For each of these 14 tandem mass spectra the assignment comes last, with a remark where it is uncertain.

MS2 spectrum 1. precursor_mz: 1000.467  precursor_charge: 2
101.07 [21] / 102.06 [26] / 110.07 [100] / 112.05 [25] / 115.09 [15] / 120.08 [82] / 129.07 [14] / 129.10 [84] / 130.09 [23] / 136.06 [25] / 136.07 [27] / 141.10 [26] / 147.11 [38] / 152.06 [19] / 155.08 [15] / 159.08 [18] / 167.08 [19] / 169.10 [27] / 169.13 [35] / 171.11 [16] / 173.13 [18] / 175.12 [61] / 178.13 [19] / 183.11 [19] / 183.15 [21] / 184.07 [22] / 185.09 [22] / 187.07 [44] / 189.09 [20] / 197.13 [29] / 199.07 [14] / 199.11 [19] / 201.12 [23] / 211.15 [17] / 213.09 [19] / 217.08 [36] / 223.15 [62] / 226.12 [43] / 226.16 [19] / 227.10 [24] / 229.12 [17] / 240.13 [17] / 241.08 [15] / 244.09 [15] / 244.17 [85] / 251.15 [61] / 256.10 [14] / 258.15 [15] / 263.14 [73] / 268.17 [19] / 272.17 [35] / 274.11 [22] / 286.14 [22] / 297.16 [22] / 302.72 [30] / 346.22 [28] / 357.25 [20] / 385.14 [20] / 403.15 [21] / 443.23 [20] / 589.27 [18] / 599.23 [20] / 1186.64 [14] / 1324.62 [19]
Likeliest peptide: SEGEVDVAAVS(ph)QYEVLPK (0.85); alternatively none of these (0.15)
Modifications: phosphorylation on S11
Elemental formula: C84H135N20O34P
Monoisotopic mass: 1998.9187 Da
Intensity explained: 29%
Matched peaks: 101.07 -> Q immonium, 102.06 -> E immonium, 129.10 -> y1-H2O, 130.09 -> y1-NH3, 136.07 -> Y immonium, 147.11 -> y1, 189.09 -> a2, 199.07 -> b2-H2O, 217.08 -> b2, 226.16 -> y2-H2O, 244.17 -> y2, 256.10 -> b3-H2O, 274.11 -> b3, 286.14 -> int. GEV, 357.25 -> y3, 385.14 -> b4-H2O, 403.15 -> b4, 599.23 -> b6-H2O, 1186.64 -> y11-H3PO4

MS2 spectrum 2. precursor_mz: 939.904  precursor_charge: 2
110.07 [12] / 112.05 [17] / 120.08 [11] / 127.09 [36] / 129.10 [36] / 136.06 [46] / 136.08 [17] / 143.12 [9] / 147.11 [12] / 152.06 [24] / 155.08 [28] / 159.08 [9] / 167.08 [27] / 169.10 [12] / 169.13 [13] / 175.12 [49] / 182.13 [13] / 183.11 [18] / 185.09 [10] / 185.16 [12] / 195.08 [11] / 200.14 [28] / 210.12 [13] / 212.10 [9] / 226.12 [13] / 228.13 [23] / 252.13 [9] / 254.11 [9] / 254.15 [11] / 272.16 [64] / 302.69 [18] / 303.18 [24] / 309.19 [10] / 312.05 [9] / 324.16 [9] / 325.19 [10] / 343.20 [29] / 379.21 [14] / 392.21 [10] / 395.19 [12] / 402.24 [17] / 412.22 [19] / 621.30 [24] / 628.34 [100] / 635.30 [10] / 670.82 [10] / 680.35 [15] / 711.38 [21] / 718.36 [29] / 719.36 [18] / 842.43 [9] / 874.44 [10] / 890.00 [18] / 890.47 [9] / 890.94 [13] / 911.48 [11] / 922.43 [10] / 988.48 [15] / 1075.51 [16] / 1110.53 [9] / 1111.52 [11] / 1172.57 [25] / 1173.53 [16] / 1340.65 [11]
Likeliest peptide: TGIAVS(ph)PSGGYT(ph)PEVQR (0.99)
Modifications: phosphorylation on S6 and phosphorylation on T12
Elemental formula: C74H121N21O32P2
Monoisotopic mass: 1877.7962 Da
Intensity explained: 35%
Matched peaks: 136.08 -> Y immonium, 159.08 -> b2, 175.12 -> y1, 254.15 -> b3-H2O, 272.16 -> b3, 303.18 -> y2, 325.19 -> b4-H2O, 343.20 -> b4, 402.24 -> y3, 628.34 -> y5, 711.38 -> y6-H3PO4, 874.44 -> y7-H3PO4, 988.48 -> y9-H3PO4, 1075.51 -> y10-H3PO4, 1172.57 -> y11-H3PO4

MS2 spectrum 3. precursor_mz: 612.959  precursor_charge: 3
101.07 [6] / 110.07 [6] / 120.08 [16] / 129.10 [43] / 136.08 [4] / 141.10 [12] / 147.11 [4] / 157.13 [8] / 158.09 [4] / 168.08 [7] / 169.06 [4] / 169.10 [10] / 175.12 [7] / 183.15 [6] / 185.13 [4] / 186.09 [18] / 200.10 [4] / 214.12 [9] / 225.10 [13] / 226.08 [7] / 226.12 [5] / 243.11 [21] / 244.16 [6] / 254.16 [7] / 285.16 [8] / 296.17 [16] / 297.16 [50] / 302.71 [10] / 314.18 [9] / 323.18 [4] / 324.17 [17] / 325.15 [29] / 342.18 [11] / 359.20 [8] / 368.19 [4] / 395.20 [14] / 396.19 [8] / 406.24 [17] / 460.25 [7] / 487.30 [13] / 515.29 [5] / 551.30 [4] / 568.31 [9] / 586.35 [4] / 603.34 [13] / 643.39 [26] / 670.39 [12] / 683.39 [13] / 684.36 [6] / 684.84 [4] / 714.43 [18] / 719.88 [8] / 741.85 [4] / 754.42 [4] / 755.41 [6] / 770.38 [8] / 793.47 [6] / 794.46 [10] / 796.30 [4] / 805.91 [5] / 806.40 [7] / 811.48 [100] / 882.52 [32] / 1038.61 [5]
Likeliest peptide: ALSHKS(ph)SFNDPLTPSR (0.35); alternatively ALSHKSS(ph)FNDPLTPSR (0.30); alternatively ALS(ph)HKSSFNDPLTPSR (0.20)
Too few site-determining ions to place the modification firmly.
Matched peaks (best match): 110.07 -> H immonium, 120.08 -> F immonium, 157.13 -> a2, 158.09 -> y1-NH3, 175.12 -> y1, 185.13 -> b2, 244.16 -> a3, 342.18 -> y3-NH3, 359.20 -> y3, 460.25 -> y4, 670.39 -> y6

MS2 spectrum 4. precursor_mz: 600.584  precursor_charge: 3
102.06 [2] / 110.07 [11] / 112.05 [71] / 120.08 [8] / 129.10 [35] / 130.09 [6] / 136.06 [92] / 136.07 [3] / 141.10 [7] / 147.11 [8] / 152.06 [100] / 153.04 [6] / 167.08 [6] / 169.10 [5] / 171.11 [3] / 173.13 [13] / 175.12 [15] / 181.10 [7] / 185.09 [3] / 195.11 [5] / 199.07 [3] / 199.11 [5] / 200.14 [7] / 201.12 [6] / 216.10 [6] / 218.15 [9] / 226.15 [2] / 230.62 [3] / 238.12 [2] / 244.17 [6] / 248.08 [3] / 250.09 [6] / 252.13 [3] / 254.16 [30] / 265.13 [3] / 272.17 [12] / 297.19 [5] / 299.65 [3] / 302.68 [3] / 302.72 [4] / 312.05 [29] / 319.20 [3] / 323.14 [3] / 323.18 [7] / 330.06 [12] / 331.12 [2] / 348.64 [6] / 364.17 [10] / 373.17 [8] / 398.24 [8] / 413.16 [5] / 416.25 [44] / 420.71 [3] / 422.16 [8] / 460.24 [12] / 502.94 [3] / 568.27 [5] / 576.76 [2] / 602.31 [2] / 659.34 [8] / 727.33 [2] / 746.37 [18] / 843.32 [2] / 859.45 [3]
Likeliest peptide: RPS(ph)HS(ph)SELSGADPTAK (0.55); alternatively RPS(ph)HSS(ph)ELSGADPTAK (0.40)
Too few site-determining ions to place the modification firmly.
Matched peaks (best match): 102.06 -> E immonium, 110.07 -> H immonium, 129.10 -> y1-H2O, 130.09 -> y1-NH3, 147.11 -> y1, 200.14 -> y2-H2O, 201.12 -> y2-NH3, 216.10 -> int. SGA, 218.15 -> y2, 230.62 -> b4-H3PO4++, 254.16 -> b2, 319.20 -> y3, 323.18 -> b3-H3PO4, 331.12 -> int. SGAD, 398.24 -> y4-H2O, 416.25 -> y4, 422.16 -> b7-H3PO4++, 460.24 -> b4-H3PO4, 602.31 -> y6, 659.34 -> y7, 746.37 -> y8, 843.32 -> b7-H3PO4, 859.45 -> y9

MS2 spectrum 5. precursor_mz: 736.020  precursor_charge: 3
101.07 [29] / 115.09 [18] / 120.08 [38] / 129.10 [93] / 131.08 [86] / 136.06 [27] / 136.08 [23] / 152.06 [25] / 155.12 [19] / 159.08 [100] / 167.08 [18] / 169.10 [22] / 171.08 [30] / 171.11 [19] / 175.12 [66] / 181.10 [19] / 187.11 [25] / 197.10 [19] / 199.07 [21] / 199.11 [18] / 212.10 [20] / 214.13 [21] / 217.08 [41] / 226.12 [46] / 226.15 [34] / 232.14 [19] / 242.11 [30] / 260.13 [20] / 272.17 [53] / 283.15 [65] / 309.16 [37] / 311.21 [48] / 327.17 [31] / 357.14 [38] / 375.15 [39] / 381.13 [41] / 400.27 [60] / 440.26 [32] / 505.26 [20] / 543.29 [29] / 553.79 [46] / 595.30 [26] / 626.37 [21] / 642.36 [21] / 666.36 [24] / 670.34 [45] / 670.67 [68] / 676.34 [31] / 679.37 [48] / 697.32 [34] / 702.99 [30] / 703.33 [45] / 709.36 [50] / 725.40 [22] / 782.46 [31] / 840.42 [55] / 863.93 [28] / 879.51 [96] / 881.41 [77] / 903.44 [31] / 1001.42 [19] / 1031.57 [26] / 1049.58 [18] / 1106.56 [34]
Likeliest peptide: SATDVSTAPTQTS(ph)PPGLDKPR (0.75); alternatively SATDVSTAPTQT(ph)SPPGLDKPR (0.10); alternatively none of these (0.15)
Too few site-determining ions to place the modification firmly.
Matched peaks (best match): 101.07 -> Q immonium, 131.08 -> a2, 159.08 -> b2, 175.12 -> y1, 242.11 -> b3-H2O, 260.13 -> b3, 272.17 -> y2, 309.16 -> int. PTQ-H2O, 327.17 -> int. PTQ, 357.14 -> b4-H2O, 375.15 -> b4, 400.27 -> y3, 440.26 -> y8++, 782.46 -> y7, 879.51 -> y8, 1049.58 -> y10-H3PO4

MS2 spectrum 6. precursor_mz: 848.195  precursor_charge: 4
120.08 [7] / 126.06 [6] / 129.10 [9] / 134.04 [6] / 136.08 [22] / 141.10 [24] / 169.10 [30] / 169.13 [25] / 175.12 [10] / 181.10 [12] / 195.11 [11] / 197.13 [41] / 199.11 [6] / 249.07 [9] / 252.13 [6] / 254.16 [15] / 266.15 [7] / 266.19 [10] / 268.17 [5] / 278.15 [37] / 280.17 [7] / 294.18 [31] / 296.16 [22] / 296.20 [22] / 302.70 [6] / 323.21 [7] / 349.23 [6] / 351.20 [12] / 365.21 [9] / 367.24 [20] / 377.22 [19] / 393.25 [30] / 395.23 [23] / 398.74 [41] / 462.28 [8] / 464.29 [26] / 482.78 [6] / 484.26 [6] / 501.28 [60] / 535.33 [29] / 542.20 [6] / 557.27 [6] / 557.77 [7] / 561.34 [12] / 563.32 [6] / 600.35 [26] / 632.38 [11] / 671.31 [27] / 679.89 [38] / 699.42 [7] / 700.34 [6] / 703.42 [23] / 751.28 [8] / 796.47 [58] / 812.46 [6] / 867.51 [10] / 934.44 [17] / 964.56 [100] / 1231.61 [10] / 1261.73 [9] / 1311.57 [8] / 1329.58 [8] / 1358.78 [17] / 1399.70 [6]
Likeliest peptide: RPSSENPPS(ph)PTVPAPPVVAAPPTVPAPVVPASAR (0.85); alternatively none of these (0.15)
Modifications: phosphorylation on S9
Elemental formula: C149H242N41O47P
Monoisotopic mass: 3388.7544 Da
Intensity explained: 81%
Matched peaks: 141.10 -> int. PA-CO, 169.10 -> int. PA, 169.13 -> int. VP-CO, 175.12 -> y1, 181.10 -> int. PT-H2O, 195.11 -> int. PP, 197.13 -> int. VP, 199.11 -> int. PT, 254.16 -> b2, 266.15 -> int. PAP, 268.17 -> int. VPA, 278.15 -> int. PPT-H2O, 294.18 -> int. PPV, 296.16 -> int. PPT, 296.20 -> int. PVV, 367.24 -> int. PVVA, 393.25 -> int. PPVV, 395.23 -> int. PTVP, 398.74 -> y8++, 464.29 -> int. PPVVA, 482.78 -> y10++, 484.26 -> y5-NH3, 501.28 -> y5, 535.33 -> int. PPVVAA, 557.27 -> b5, 561.34 -> int. PAPPVV, 563.32 -> int. PTVPAP, 600.35 -> y6, 671.31 -> b6, 679.89 -> y14++, 699.42 -> y7, 796.47 -> y8, 867.51 -> y9, 934.44 -> b9-H3PO4, 964.56 -> y10, 1231.61 -> b12-H3PO4, 1261.73 -> y13, 1311.57 -> b12-H2O, 1329.58 -> b12, 1358.78 -> y14, 1399.70 -> b14-H3PO4

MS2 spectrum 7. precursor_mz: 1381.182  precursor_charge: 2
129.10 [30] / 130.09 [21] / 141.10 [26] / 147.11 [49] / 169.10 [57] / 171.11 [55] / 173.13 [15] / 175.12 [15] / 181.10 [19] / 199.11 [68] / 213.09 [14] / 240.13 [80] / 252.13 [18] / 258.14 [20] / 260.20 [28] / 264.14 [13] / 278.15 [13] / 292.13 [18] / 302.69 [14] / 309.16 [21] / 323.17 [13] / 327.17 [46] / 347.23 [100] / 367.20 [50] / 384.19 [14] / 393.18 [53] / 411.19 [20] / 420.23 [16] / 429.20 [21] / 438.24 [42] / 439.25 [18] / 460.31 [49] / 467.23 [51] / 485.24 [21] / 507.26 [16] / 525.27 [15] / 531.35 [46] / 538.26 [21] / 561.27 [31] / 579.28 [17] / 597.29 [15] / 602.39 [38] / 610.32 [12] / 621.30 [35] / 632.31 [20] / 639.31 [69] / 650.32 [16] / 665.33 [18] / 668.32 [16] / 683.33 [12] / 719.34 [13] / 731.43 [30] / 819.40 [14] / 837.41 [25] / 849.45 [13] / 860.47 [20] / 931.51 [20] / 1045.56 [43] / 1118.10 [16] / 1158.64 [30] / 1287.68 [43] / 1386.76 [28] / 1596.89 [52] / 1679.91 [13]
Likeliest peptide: (ac)-STPTPAASGTAT(ph)PIVELNAEEAALSLK (0.80); alternatively (ac)-STPTPAAS(ph)GTATPIVELNAEEAALSLK (0.10); alternatively (ac)-STPTPAASGT(ph)ATPIVELNAEEAALSLK (0.10)
Too few site-determining ions to place the modification firmly.
Matched peaks (best match): 129.10 -> y1-H2O, 130.09 -> y1-NH3, 147.11 -> y1, 213.09 -> b2-H2O, 240.13 -> int. PAA, 260.20 -> y2, 327.17 -> int. PAAS, 347.23 -> y3, 367.20 -> int. PTPA, 384.19 -> int. PAASG, 411.19 -> b4-H2O, 429.20 -> b4, 438.24 -> int. PTPAA, 460.31 -> y4, 485.24 -> int. PAASGT, 525.27 -> int. PTPAAS, 531.35 -> y5, 579.28 -> b6-H2O, 597.29 -> b6, 602.39 -> y6, 650.32 -> b7-H2O, 668.32 -> b7, 731.43 -> y7, 860.47 -> y8, 931.51 -> y9, 1045.56 -> y10, 1118.10 -> y23-H3PO4++, 1158.64 -> y11, 1287.68 -> y12, 1386.76 -> y13, 1596.89 -> y15, 1679.91 -> y16-H3PO4

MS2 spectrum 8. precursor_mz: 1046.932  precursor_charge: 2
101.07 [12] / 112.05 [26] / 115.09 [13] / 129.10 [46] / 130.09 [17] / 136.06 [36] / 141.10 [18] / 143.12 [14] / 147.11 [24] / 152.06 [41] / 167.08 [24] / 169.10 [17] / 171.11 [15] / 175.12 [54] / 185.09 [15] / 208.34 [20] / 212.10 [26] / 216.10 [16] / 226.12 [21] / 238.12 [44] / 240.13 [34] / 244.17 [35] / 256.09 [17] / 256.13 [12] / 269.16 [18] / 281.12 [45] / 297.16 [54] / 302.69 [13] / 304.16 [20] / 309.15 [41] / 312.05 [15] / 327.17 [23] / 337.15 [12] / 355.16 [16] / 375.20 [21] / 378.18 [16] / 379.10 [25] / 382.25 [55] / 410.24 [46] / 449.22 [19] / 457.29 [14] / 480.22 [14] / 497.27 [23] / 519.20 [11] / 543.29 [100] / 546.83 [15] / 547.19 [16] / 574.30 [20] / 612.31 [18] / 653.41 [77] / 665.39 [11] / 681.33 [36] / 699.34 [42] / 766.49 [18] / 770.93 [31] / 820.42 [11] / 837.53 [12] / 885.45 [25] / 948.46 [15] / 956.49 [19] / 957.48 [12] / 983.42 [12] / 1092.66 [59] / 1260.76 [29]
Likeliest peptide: GLSGLS(ph)QSNDASVSS(ph)PAAER (0.45); alternatively GLS(ph)GLSQSNDASVSS(ph)PAAER (0.25); alternatively GLSGLSQS(ph)NDASVSS(ph)PAAER (0.20)
Too few site-determining ions to place the modification firmly.
Matched peaks (best match): 101.07 -> Q immonium, 143.12 -> a2, 171.11 -> b2, 175.12 -> y1, 240.13 -> b3-H2O, 297.16 -> b4-H2O, 304.16 -> y2, 375.20 -> y3, 410.24 -> b5-H2O, 497.27 -> b6-H3PO4, 543.29 -> y5, 612.31 -> y6-H3PO4, 699.34 -> y7-H3PO4, 885.45 -> y9-H3PO4, 983.42 -> y9

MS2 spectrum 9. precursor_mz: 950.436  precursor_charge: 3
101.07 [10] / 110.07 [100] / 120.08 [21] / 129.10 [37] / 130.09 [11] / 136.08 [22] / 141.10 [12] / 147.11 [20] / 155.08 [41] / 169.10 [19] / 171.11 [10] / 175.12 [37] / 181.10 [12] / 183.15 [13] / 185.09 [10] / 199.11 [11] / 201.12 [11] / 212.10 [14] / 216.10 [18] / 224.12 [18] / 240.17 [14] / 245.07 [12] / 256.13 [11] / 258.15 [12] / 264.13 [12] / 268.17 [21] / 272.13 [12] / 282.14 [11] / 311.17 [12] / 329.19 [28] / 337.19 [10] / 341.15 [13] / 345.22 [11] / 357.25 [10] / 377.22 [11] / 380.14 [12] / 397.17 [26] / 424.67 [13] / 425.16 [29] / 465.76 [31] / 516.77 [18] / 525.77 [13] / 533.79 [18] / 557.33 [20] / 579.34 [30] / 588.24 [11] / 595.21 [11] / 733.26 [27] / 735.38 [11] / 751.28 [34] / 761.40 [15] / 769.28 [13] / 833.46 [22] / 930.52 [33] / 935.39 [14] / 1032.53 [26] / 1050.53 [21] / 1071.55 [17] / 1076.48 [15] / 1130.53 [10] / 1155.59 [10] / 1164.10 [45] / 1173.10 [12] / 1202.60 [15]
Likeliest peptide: RDS(ph)GVSSPPISTPGIST(ph)PGTESPHGLR (0.20); alternatively RDS(ph)GVSSPPIST(ph)PGISTPGTESPHGLR (0.15); alternatively RDS(ph)GVSS(ph)PPISTPGISTPGTESPHGLR (0.10); alternatively RDS(ph)GVSSPPISTPGIS(ph)TPGTESPHGLR (0.05); alternatively none of these (0.50)
Too few site-determining ions to place the modification firmly.
Matched peaks (best match): 110.07 -> H immonium, 175.12 -> y1, 256.13 -> int. TPG, 258.15 -> int. GIS, 264.13 -> int. SPP-H2O, 268.17 -> int. PGI, 272.13 -> b2, 282.14 -> int. SPP, 341.15 -> b3-H3PO4, 345.22 -> y3, 424.67 -> b8-H2O++, 425.16 -> b8-NH3++, 516.77 -> y10-H2O++, 525.77 -> y10++, 579.34 -> y5, 751.28 -> b7-H2O, 769.28 -> b7, 1032.53 -> y10-H2O, 1050.53 -> y10, 1076.48 -> b10

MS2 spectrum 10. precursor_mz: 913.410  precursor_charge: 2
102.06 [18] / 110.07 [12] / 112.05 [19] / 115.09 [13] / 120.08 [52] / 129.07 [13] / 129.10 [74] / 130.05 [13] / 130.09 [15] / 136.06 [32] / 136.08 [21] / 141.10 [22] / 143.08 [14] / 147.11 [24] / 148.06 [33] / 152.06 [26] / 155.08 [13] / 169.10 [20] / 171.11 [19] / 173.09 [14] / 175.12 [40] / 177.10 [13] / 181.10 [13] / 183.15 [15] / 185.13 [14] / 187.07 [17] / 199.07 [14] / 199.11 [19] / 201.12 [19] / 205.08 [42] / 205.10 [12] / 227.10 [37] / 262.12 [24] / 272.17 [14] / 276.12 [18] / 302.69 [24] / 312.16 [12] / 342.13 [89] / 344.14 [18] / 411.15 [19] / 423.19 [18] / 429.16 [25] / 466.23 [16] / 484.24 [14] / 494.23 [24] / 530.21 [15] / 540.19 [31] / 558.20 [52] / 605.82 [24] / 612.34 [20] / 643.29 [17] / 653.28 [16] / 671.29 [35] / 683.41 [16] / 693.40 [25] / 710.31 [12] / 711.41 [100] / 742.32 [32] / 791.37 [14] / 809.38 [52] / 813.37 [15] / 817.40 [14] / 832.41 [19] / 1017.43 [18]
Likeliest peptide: KTDLT(ph)AVPEDSELAAGE (0.80); alternatively KT(ph)DLTAVPEDSELAAGE (0.10)
Too few site-determining ions to place the modification firmly.
Matched peaks (best match): 102.06 -> E immonium, 130.05 -> y1-H2O, 148.06 -> y1, 187.07 -> y2-H2O, 205.08 -> y2, 276.12 -> y3, 342.13 -> int. PED, 558.20 -> int. PEDSE, 612.34 -> b6-H3PO4, 671.29 -> int. PEDSEL, 710.31 -> b6, 711.41 -> b7-H3PO4, 791.37 -> b7-H2O, 809.38 -> b7, 1017.43 -> y10

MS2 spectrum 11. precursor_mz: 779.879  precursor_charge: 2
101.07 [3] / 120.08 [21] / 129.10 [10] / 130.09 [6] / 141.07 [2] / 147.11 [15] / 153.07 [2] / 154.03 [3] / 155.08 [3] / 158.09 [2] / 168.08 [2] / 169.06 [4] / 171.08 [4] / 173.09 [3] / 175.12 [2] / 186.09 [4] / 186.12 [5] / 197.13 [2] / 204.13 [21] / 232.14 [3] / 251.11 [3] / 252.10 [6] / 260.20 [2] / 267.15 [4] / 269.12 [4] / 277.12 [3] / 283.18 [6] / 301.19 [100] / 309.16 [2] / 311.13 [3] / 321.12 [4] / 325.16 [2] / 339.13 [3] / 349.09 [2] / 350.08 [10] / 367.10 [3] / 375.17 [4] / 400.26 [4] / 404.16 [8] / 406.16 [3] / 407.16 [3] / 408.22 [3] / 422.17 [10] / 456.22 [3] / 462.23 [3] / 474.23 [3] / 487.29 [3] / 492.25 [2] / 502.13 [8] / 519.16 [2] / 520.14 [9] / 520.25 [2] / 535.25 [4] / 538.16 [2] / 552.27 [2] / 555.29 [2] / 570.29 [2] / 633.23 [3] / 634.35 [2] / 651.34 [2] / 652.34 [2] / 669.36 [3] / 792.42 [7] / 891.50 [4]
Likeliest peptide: QGT(ph)STLVGTFSVPGK (0.98)
Modifications: phosphorylation on T3
Elemental formula: C65H108N17O25P
Monoisotopic mass: 1557.7440 Da
Intensity explained: 66%
Matched peaks: 101.07 -> a1, 120.08 -> F immonium, 129.10 -> y1-H2O, 130.09 -> y1-NH3, 147.11 -> y1, 155.08 -> int. PG, 158.09 -> a2, 168.08 -> b2-H2O, 169.06 -> b2-NH3, 186.09 -> b2, 186.12 -> y2-H2O, 197.13 -> int. VP, 204.13 -> y2, 269.12 -> b3-H3PO4, 283.18 -> y3-H2O, 301.19 -> y3, 349.09 -> b3-H2O, 350.08 -> b3-NH3, 367.10 -> b3, 400.26 -> y4, 487.29 -> y5, 538.16 -> b5-NH3, 570.29 -> b6-H3PO4, 634.35 -> y6, 669.36 -> b7-H3PO4, 792.42 -> y8, 891.50 -> y9

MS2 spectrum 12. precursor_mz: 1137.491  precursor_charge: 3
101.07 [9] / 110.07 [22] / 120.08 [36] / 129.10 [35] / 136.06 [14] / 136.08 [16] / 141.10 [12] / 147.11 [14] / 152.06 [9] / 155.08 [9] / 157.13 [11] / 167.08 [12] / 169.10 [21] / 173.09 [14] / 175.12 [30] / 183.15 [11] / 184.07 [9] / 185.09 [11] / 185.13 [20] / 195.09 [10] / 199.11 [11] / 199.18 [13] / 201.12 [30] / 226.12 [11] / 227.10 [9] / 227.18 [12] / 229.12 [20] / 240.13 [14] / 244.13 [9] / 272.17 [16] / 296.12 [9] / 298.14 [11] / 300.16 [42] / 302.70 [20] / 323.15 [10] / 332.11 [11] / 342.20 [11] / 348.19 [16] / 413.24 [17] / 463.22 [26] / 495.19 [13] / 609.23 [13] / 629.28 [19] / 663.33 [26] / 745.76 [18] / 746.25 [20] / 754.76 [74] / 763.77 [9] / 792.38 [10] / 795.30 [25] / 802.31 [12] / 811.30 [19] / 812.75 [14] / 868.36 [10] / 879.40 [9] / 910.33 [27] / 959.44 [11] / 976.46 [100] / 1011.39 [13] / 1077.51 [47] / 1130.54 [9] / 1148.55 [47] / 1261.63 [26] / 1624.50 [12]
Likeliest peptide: HGGAGDNGEDTSDS(ph)EDILADIIATPSESLDSNK (0.45); alternatively HGGAGDNGEDTS(ph)DSEDILADIIATPSESLDSNK (0.40); alternatively HGGAGDNGEDT(ph)SDSEDILADIIATPSESLDSNK (0.05)
Too few site-determining ions to place the modification firmly.
Matched peaks (best match): 110.07 -> H immonium, 129.10 -> y1-H2O, 147.11 -> y1, 155.08 -> int. AT-H2O, 157.13 -> int. LA-CO, 167.08 -> int. PS-H2O, 173.09 -> int. AT, 185.09 -> int. PS, 185.13 -> int. LA, 195.09 -> b2, 199.11 -> int. TP, 199.18 -> int. IL-CO, 201.12 -> int. SL, 227.18 -> int. IL, 229.12 -> int. DI, 244.13 -> y2-NH3, 300.16 -> int. LAD, 323.15 -> b4, 342.20 -> int. DIL, 348.19 -> y3, 413.24 -> int. DILA, 463.22 -> y4, 495.19 -> b6, 609.23 -> b7, 629.28 -> int. PSESLD, 663.33 -> y6, 746.25 -> b15-H2O++, 763.77 -> b16-H3PO4++, 792.38 -> y7, 795.30 -> b9, 812.75 -> b16++, 879.40 -> y8, 910.33 -> b10, 959.44 -> y9-NH3, 976.46 -> y9, 1011.39 -> b11, 1077.51 -> y10, 1130.54 -> y11-H2O, 1148.55 -> y11, 1261.63 -> y12, 1624.50 -> b16

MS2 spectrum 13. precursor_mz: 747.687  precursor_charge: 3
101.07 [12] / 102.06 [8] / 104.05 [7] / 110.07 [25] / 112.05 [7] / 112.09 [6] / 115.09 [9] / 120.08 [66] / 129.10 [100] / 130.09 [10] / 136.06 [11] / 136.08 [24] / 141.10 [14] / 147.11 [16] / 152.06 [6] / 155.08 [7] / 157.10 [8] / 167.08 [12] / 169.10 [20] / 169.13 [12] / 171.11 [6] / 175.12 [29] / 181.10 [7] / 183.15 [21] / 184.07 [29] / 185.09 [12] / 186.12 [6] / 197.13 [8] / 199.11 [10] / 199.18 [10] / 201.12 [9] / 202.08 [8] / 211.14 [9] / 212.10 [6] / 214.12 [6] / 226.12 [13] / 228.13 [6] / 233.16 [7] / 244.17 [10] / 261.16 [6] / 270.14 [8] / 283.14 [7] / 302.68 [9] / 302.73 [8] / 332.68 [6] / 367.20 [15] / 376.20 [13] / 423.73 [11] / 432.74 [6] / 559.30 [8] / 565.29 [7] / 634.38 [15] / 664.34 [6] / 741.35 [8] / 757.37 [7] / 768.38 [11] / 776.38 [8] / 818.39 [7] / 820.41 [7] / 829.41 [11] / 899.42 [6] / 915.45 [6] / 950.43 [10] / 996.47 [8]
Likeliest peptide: SSRPHVSLLTS(ph)PMSSTSGTTK (0.60); alternatively SSRPHVSLLT(ph)SPMSSTSGTTK (0.20); alternatively SSRPHVS(ph)LLTSPMSSTSGTTK (0.05)
Too few site-determining ions to place the modification firmly.
Matched peaks (best match): 104.05 -> M immonium, 110.07 -> H immonium, 112.09 -> R-NH3 immonium, 129.10 -> y1-H2O, 130.09 -> y1-NH3, 147.11 -> y1, 283.14 -> b5++, 332.68 -> b6++, 367.20 -> b7-H2O++, 376.20 -> b7++, 423.73 -> b8-H2O++, 432.74 -> b8++, 768.38 -> y8, 899.42 -> y9, 996.47 -> y10

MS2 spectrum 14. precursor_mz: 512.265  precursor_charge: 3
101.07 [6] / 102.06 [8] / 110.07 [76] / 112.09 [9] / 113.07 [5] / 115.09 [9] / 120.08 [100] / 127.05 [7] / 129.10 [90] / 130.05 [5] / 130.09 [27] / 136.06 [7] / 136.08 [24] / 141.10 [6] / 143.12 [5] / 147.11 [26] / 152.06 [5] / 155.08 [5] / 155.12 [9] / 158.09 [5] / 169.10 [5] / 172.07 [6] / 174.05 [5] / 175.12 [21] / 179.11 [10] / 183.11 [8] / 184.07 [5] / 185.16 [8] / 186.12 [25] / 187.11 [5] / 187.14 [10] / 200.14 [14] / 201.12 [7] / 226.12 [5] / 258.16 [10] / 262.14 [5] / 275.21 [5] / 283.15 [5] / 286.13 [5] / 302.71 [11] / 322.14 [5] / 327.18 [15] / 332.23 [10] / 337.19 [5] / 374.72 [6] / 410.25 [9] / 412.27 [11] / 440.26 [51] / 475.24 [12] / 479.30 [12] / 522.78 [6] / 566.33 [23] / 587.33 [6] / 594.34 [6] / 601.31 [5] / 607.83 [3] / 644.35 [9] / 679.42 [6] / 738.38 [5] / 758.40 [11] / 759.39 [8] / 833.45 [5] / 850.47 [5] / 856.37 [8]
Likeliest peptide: RTS(ph)LFGNLSFGKK (0.95)
Modifications: phosphorylation on S3
Elemental formula: C66H108N19O21P
Monoisotopic mass: 1533.7705 Da
Intensity explained: 50%
Matched peaks: 112.09 -> R-NH3 immonium, 120.08 -> F immonium, 129.10 -> y1-H2O, 130.09 -> y1-NH3, 147.11 -> y1, 258.16 -> b2, 275.21 -> y2, 327.18 -> b3-H3PO4, 332.23 -> y3, 440.26 -> b4-H3PO4, 479.30 -> y4, 566.33 -> y5, 587.33 -> b5-H3PO4, 644.35 -> b6-H3PO4, 679.42 -> y6, 758.40 -> b7-H3PO4, 833.45 -> y8-NH3, 850.47 -> y8, 856.37 -> b7

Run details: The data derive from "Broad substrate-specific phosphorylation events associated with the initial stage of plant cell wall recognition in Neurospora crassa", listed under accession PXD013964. The analysed material came from Neurospora crassa. Peptides were generated by digestion with trypsin. Instrument = Q Exactive.